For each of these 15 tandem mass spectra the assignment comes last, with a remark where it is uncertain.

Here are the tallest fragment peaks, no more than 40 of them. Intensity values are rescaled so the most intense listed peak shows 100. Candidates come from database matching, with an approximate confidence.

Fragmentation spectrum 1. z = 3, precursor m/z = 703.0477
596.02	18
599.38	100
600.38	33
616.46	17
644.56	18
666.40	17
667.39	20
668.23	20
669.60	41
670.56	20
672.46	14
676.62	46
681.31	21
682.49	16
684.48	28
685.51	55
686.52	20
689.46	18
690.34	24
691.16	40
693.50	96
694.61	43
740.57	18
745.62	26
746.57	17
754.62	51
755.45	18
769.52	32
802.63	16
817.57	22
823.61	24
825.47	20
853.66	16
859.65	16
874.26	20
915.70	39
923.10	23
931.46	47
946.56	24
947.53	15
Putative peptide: not identified
Observed mass: 2106.121 Da

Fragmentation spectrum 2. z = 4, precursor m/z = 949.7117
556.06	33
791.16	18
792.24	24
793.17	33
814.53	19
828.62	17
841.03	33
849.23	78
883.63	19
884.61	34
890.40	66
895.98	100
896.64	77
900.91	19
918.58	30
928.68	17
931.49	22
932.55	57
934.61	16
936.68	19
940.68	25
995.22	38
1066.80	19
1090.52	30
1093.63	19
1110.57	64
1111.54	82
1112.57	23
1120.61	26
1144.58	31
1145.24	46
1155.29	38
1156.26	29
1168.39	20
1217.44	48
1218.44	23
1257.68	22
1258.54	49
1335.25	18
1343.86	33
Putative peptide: QMPVHYGSQDLHFVTISSPLATQM[+15.9949]PQASGAAYAFK isolated at M+1
Posterior probability: 0.35
Could also be: Q[+0.9840]MPVHYGSQDLHFVTISSPLATQM[+15.9949]PQASGAAYAFK - 0.05; QMPVHYGSQ[+0.9840]DLHFVTISSPLATQM[+15.9949]PQASGAAYAFK - 0.05
Observed mass: 3794.818 Da (M+1 peak)
Annotation under the best match: 556.06 (y11^2+) | 814.53 (y8) | 884.61 (y17^2+) | 895.98 (b24^3+) | 995.22 (y28^3+) | 1093.63 (y11-NH3) | 1110.57 (y11) | 1144.58 (b32^3+) | 1155.29 (b21^2+) | 1257.68 (y12)

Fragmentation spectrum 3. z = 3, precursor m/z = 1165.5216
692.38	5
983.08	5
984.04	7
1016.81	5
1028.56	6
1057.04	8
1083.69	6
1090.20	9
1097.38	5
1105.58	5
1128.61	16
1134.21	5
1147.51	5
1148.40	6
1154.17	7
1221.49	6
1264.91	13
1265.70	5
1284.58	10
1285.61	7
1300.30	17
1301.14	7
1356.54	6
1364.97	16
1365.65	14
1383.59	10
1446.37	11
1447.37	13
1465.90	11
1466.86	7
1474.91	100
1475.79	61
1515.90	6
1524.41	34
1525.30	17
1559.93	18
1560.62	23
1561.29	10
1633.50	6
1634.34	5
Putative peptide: NNFAVGYEASDFTIHTNVNDGAEYC[+57.0215]GSIYHK isolated at M+1
Posterior probability: 0.80
Observed mass: 3493.543 Da (M+1 peak)
Annotation: 983.08 (y17^2+) | 1090.20 (y19^2+) | 1105.58 (b20^2+) | 1134.21 (b21^2+) | 1264.91 (y22^2+) | 1284.58 (y11) | 1285.61 (y11 iso1) | 1300.30 (y23^2+) | 1364.97 (y24^2+) | 1446.37 (y25^2+) | 1465.90 (y26-H2O^2+) | 1474.91 (y26^2+) | 1524.41 (y27^2+ or b28^2+) | 1559.93 (y28^2+) | 1633.50 (y29^2+)

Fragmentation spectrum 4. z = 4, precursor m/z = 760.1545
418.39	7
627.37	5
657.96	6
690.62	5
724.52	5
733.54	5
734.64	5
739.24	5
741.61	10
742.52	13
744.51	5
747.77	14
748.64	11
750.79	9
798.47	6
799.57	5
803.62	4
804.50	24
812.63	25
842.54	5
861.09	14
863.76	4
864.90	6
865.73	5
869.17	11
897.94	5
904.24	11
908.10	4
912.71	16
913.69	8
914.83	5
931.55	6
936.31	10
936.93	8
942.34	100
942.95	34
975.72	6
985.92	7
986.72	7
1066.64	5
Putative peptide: LVDEGIPKDVFSLEDLQVVDLSHNNLK isolated at M+1
Posterior probability: 0.90
Matched intensity: 48%
Bond coverage: 9 of 26
Observed mass: 3036.589 Da (M+1 peak)
Annotation: 627.37 (b6) | 724.52 (b7) | 747.77 (y13^2+) | 812.63 (y14^2+) | 861.09 (y23^3+) | 869.17 (y15^2+) | 912.71 (y16^2+) | 936.31 (y25-H2O^3+) | 942.34 (y25^3+) | 985.92 (y17^2+) | 1066.64 (b10)

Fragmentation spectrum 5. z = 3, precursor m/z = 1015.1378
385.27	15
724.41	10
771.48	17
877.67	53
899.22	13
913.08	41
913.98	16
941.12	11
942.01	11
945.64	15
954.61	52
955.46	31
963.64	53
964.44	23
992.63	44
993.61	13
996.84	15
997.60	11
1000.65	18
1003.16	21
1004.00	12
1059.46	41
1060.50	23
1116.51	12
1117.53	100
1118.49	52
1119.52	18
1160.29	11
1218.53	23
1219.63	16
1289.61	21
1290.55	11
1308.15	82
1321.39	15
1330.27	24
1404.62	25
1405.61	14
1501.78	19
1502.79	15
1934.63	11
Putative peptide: RLDLPEGYDGWQAHDATPQEASEGIMR isolated at M+1
Posterior probability: 0.70
Could also be: RLDLPEGYDGWQ[+0.9840]AHDATPQEASEGIMR - 0.15
Observed mass: 3042.392 Da (M+1 peak)
Annotation under the best match: 385.27 (b3) | 724.41 (b6) | 771.48 (y14^2+) | 877.67 (b15^2+) | 913.08 (b16^2+) | 954.61 (b17-H2O^2+) | 963.64 (b17^2+) | 992.63 (y18^2+) | 1003.16 (b18-H2O^2+) | 1059.46 (b9) | 1060.50 (b9 iso1) | 1116.51 (b10) | 1117.53 (y10) | 1118.49 (y10 iso1) | 1160.29 (y21^2+) | 1218.53 (y11) | 1289.61 (y12) | 1290.55 (y12 iso1) | 1404.62 (y13) | 1405.61 (y13 iso1) | 1501.78 (b13) | 1502.79 (b13 iso1)

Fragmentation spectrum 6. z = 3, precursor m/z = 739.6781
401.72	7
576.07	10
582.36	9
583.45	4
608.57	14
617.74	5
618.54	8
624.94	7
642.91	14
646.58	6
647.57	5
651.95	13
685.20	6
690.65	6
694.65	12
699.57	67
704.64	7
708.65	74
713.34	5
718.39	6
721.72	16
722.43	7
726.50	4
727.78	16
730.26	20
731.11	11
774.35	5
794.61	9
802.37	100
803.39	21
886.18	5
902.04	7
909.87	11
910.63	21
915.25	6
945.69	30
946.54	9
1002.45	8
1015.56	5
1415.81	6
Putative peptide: GEPRPTVEWYSIPNEN[+0.9840]GDR
Posterior probability: 0.70
Could also be: GEPRPTVEWYSIPN[+0.9840]ENGDR - 0.10
Observed mass: 2216.012 Da
Annotation under the best match: 401.72 (y7^2+) | 608.57 (b10^2+) | 642.91 (b11-H2O^2+) | 651.95 (b11^2+) | 699.57 (b12-H2O^2+) | 708.65 (b12^2+) | 802.37 (y7) | 803.39 (y7 iso1) | 915.25 (y8) | 1002.45 (y9) | 1415.81 (b12)

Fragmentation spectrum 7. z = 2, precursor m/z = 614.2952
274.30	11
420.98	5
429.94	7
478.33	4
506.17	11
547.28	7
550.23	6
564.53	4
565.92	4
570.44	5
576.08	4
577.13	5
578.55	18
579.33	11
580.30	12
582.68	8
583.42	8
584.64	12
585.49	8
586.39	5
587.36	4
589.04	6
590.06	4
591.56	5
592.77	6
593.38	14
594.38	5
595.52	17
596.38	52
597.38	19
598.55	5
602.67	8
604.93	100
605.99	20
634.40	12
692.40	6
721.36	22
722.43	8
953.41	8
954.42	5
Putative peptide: EEC[+57.0215]SKYGVVR isolated at M+1
Posterior probability: 0.45
Observed mass: 1226.576 Da (M+1 peak)
Annotation: 274.30 (y2) | 506.17 (b4) | 593.38 (y5) | 594.38 (y5 iso1) | 604.93 (parent-H2O^2+) | 634.40 (b5) | 721.36 (y6) | 722.43 (y6 iso1) | 953.41 (b8) | 954.42 (b8 iso1)

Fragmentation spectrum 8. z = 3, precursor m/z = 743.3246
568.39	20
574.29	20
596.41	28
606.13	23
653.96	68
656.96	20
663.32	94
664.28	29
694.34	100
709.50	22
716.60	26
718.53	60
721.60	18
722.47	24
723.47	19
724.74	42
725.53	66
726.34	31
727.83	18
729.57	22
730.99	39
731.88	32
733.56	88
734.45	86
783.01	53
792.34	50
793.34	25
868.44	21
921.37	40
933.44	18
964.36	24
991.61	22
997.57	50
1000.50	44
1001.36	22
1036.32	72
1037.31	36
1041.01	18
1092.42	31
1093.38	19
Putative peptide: VKPTGMDYAEVDEEGNEESK isolated at M+1
Posterior probability: 0.90
Matched intensity: 52%
Bond coverage: 10 of 19
Source protein: Integrin alpha-4 (CGI_10023513, K1QIL4)
Protein's organism: Magallana gigas
Observed mass: 2226.952 Da (M+1 peak)
Annotation: 568.39 (y10^2+) | 596.41 (b11^2+ or b6-H2O) | 606.13 (y5) | 653.96 (b12^2+) | 663.32 (y6) | 664.28 (y6 iso1) | 709.50 (b13-H2O^2+) | 718.53 (b13^2+) | 783.01 (b14^2+) | 792.34 (y7) | 793.34 (y7 iso1) | 868.44 (b16^2+) | 921.37 (y8) | 997.57 (b18^2+) | 1000.50 (y18^2+) | 1036.32 (y9) | 1037.31 (y9 iso1) | 1041.01 (b19^2+) | 1092.42 (b10) | 1093.38 (b10 iso1)

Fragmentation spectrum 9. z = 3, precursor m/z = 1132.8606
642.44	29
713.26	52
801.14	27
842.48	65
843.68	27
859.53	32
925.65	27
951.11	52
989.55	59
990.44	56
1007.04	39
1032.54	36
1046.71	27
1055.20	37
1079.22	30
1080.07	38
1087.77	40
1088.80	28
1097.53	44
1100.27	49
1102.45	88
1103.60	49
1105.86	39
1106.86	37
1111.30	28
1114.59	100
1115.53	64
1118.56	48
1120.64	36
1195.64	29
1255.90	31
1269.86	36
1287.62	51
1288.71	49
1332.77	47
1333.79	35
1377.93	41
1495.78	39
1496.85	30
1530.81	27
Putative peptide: YENKPNIC[+57.0215]VTLYGDGAANQGQLFEAYNM[+15.9949]AK isolated at M+1
Posterior probability: 0.85
Matched intensity: 51%
Bond coverage: 11 of 29
Observed mass: 3395.560 Da (M+1 peak)
Annotation: 642.44 (y5) | 713.26 (y6) | 801.14 (y14^2+) | 842.48 (y7) | 859.53 (b7) | 951.11 (y18^2+) | 989.55 (y8) | 1032.54 (y19^2+) | 1055.20 (b19^2+) | 1102.45 (y9) | 1103.60 (y9 iso1) | 1118.56 (b9) | 1287.62 (y11) | 1288.71 (y11 iso1) | 1332.77 (b11) | 1333.79 (b11 iso1) | 1377.93 (b25^2+) | 1495.78 (b12) | 1496.85 (b12 iso1)

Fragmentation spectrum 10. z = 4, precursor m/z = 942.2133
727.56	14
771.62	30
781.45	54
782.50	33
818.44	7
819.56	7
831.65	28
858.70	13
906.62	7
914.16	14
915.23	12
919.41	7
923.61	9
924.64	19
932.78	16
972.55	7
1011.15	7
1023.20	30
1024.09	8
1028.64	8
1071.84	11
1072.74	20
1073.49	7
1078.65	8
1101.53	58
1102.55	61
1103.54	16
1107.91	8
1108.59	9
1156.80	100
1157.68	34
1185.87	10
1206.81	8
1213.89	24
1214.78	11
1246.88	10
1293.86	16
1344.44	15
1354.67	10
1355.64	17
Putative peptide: LPSQQKPVSITC[+57.0215]NPAVTDQVYQDYLKEQEEEK isolated at M+1
Posterior probability: 0.75
Could also be: LPSQQKPVSITC[+57.0215]N[+0.9840]PAVTDQVYQDYLKEQEEEK - 0.10
Observed mass: 3764.824 Da (M+1 peak)
Annotation under the best match: 727.56 (b13^2+) | 771.62 (y19^3+) | 919.41 (y7) | 972.55 (y15^2+) | 1023.20 (y16^2+) | 1028.64 (y26^3+) | 1072.74 (y17^2+) | 1073.49 (b20-H2O^2+) | 1078.65 (b10) | 1107.91 (y18^2+ or y28-H2O^3+) | 1156.80 (y19^2+ or y29^3+) | 1185.87 (y30^3+) | 1213.89 (y20^2+) | 1293.86 (y21^2+) | 1344.44 (y22^2+)

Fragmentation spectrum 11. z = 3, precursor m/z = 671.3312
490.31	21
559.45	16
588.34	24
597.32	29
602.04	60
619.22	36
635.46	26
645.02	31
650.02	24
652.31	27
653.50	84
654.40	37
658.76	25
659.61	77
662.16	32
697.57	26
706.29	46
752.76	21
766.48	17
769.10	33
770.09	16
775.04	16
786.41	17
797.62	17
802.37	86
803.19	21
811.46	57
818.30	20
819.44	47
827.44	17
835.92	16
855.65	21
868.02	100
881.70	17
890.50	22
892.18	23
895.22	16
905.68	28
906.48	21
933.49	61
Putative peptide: NSTN[+0.9840]GSWFVQALSEVLMK
Posterior probability: 0.80
Could also be: N[+0.9840]STNGSWFVQALSEVLMK - 0.10
Observed mass: 2010.972 Da
Annotation under the best match: 490.31 (y4) | 559.45 (y10^2+) | 588.34 (b11-H2O^2+) | 597.32 (b11^2+) | 619.22 (y5) | 645.02 (b12-H2O^2+) | 697.57 (b13^2+) | 706.29 (y6) | 802.37 (b15-H2O^2+ or y7-NH3) | 811.46 (b15^2+) | 819.44 (y7) | 855.65 (y15^2+) | 868.02 (b16^2+) | 890.50 (y8) | 895.22 (b8) | 933.49 (b17^2+)

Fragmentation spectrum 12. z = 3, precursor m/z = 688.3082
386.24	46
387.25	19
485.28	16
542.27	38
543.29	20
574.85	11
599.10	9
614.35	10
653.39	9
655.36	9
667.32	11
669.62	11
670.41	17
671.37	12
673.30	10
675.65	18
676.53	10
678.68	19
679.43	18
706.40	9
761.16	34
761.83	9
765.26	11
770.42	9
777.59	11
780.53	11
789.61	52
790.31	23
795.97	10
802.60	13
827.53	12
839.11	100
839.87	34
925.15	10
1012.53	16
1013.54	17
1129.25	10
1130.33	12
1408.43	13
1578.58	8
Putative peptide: YYDEMN[+0.9840]ELAYDLGVPNR
Posterior probability: 0.75
Observed mass: 2061.903 Da
Annotation: 386.24 (y3) | 485.28 (y4) | 542.27 (y5) | 655.36 (y6) | 761.16 (b12^2+) | 770.42 (y7) | 789.61 (b13^2+) | 839.11 (b14^2+) | 1130.33 (b9) | 1408.43 (b11) | 1578.58 (b13)

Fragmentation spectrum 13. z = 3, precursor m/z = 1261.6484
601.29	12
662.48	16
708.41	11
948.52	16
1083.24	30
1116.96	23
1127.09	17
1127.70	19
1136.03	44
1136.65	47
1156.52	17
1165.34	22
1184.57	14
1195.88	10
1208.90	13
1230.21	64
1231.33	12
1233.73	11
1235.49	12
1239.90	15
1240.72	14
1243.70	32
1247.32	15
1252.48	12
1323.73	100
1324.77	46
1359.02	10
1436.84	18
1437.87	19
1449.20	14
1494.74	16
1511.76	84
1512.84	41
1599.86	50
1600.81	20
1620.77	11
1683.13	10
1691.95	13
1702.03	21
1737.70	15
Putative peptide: NSVVGIESVANLDNVPESGSTIYIPVLNIADGSGGPAR isolated at M+1
Posterior probability: 0.60
Observed mass: 3781.923 Da (M+1 peak)
Annotation: 601.29 (y7) | 662.48 (y14^2+) | 1083.24 (b22-H2O^2+) | 1127.09 (y23-H2O^2+) | 1127.70 (y12 or y23-NH3^2+) | 1136.03 (y23^2+) | 1230.21 (b24^2+) | 1233.73 (y25-H2O^2+) | 1323.73 (y14) | 1324.77 (y14 iso1) | 1436.84 (y15) | 1437.87 (y15 iso1) | 1449.20 (y29^2+) | 1494.74 (b15-NH3) | 1511.76 (b15) | 1512.84 (b15 iso1) | 1599.86 (y16) | 1600.81 (y16 iso1) | 1683.13 (b34-H2O^2+ or y34-H2O^2+) | 1691.95 (y34^2+ or b34^2+)

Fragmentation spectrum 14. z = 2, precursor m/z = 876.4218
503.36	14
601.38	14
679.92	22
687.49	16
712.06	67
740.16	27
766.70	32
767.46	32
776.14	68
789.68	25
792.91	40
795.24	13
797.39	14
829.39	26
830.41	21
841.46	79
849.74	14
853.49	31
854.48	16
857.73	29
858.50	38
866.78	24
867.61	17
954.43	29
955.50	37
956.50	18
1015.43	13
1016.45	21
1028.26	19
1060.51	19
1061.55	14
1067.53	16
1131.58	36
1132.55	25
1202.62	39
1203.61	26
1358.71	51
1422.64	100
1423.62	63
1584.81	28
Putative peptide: SIQPEELTSC[+57.0215]AWTTK isolated at M+1
Posterior probability: 0.90
Matched intensity: 35%
Bond coverage: 5 of 14
Observed mass: 1750.829 Da (M+1 peak)
Annotation: 712.06 (y12^2+) | 776.14 (y13^2+) | 797.39 (b7) | 853.49 (y7) | 854.48 (y7 iso1) | 866.78 (parent-H2O^2+) | 954.43 (y8) | 1067.53 (y9) | 1422.64 (y12) | 1423.62 (y12 iso1)

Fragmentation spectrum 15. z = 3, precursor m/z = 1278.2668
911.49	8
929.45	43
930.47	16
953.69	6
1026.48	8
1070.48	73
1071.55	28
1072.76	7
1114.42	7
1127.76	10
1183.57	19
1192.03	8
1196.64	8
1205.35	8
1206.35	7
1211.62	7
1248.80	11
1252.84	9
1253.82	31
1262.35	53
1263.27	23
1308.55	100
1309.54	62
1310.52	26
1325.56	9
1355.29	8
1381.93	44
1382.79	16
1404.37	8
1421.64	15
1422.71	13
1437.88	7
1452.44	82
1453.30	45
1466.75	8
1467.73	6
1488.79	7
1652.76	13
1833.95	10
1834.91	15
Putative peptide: HSYEDLIAPPPPGFGDNN[+0.9840]EDSLPSVIPPPPDFGESK
Posterior probability: 0.25
Could also be: HSYEDLIAPPPPGFGDN[+0.9840]NEDSLPSVIPPPPDFGESK - 0.25
Observed mass: 3831.779 Da
Annotation under the best match: 911.49 (b8-H2O) | 929.45 (b8) | 930.47 (b8 iso1) | 1070.48 (y10) | 1071.55 (y10 iso1) | 1127.76 (b21^2+) | 1183.57 (y11) | 1325.56 (b25^2+) | 1381.93 (b26^2+) | 1404.37 (y27^2+) | 1421.64 (b27-H2O^2+) | 1452.44 (y28^2+) | 1466.75 (y14) | 1467.73 (y14 iso1) | 1834.91 (b35-H2O^2+)

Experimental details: Source organism: Magallana gigas. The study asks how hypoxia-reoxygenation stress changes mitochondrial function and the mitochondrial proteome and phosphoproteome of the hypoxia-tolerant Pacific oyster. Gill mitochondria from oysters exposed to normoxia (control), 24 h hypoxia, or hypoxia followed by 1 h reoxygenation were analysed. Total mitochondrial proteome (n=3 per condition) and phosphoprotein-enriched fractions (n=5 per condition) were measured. The enzyme used for digestion was trypsin. Fragments were measured at unit resolution, so match them within 0.5 m/z.